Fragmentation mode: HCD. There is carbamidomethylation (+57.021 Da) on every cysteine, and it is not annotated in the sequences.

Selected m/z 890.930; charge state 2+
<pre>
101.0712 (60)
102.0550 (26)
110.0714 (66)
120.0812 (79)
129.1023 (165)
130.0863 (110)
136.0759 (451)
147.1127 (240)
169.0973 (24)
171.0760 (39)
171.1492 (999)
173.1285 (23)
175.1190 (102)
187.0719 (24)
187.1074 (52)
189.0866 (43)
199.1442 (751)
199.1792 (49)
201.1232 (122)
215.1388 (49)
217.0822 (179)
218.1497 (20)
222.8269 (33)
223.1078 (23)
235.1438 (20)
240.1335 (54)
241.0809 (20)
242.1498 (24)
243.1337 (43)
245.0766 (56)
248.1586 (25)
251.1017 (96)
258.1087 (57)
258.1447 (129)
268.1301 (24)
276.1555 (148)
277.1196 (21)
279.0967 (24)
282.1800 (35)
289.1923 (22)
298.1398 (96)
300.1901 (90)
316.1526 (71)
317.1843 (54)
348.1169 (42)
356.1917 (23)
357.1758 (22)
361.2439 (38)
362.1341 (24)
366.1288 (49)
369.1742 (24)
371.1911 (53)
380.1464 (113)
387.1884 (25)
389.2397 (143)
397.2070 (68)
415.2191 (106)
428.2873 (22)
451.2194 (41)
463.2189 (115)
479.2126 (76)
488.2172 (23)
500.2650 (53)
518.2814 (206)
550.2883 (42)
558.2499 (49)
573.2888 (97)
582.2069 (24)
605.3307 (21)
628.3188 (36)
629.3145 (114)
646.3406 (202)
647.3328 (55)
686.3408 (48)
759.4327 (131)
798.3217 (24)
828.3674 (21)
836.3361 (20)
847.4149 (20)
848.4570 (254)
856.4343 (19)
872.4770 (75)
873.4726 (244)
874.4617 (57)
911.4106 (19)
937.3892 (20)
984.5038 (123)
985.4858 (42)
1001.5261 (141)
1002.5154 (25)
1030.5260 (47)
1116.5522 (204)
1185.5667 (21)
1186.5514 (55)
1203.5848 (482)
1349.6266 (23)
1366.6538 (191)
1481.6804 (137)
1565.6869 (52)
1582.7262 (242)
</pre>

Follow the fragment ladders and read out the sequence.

Precursor record: m/z 890.930 | charge 2+ | neutral mass 1779.845 Da.

y series (read from the C-terminus; start 19.018, water plus a proton):
y1 147.1127: +128.0949 = K
y2 276.1555: +129.0428 = E
y3 389.2397: +113.0842 = L/I
y4 518.2814: +129.0417 = E
y5 646.3406: +128.0592 = Q
y7 873.4726: +227.1320 = a gap that may be A + R, or L/I + N, or Q + V (this step gives no order)
y8 1001.5261: +128.0535 = Q
y9 1116.5522: +115.0261 = D
y10 1203.5848: +87.0326 = S
y11 1366.6538: +163.0690 = Y
y12 1481.6804: +115.0266 = D
y13 1582.7262: +101.0458 = T
From the last y ion up to MH+: 198.13 = a gap consistent with V + V

b ladder from the N-terminus, baseline proton = 1.007:
b2 199.1442: +198.1369 = a gap consistent with V + V
b3 300.1901: +101.0459 = T
b4 415.2191: +115.0290 = D

Together the steps give <gap 198.1369>TDYSDQ<gap 227.1320>QELEK, with each open stretch written as its mass. Leu and Ile weigh the same, so both are written L.

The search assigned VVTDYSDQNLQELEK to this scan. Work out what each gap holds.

198.1369 = VV (calculated 198.137)
227.1320 = NL (calculated 227.127)
The peptide's calculated mass is 1779.853 Da.

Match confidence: 99%
Peaks accounted for:
a2	171.1492
b2	199.1442
y10	1203.5848
Y immonium	136.0759
y7	873.4726
y13	1582.7262
y1	147.1127
y4	518.2814
y9	1116.5522
y5	646.3406
y11	1366.6538
internal TD	217.0822
y1-H2O	129.1023
y2	276.1555
y3	389.2397
y8	1001.5261
y12	1481.6804
y2-H2O	258.1447
y8-NH3	984.5038
internal VT	201.1232
y5-NH3	629.3145
internal TDY	380.1464
y1-NH3	130.0863
b4	415.2191
internal YS	251.1017
internal VTD-H2O	298.1398
b3	300.1901
internal VTDY	479.2126
internal VTD	316.1526
b4-H2O	397.2070
Q immonium	101.0712
internal QE	258.1087
y10-NH3	1186.5514
internal LQE	371.1911
y13-NH3	1565.6869
internal DYS	366.1288
internal EL-CO	215.1388
internal EL	243.1337
internal TD-CO	189.0866
internal DYS-H2O	348.1169
b3-H2O	282.1800
E immonium	102.0550
internal LQ	242.1498
internal TDY-H2O	362.1341
internal DY	279.0967
y11-NH3	1349.6266
internal YS-CO	223.1078
internal VT-CO	173.1285
internal QNL	356.1917
y10-H2O	1185.5667
y7-NH3	856.4343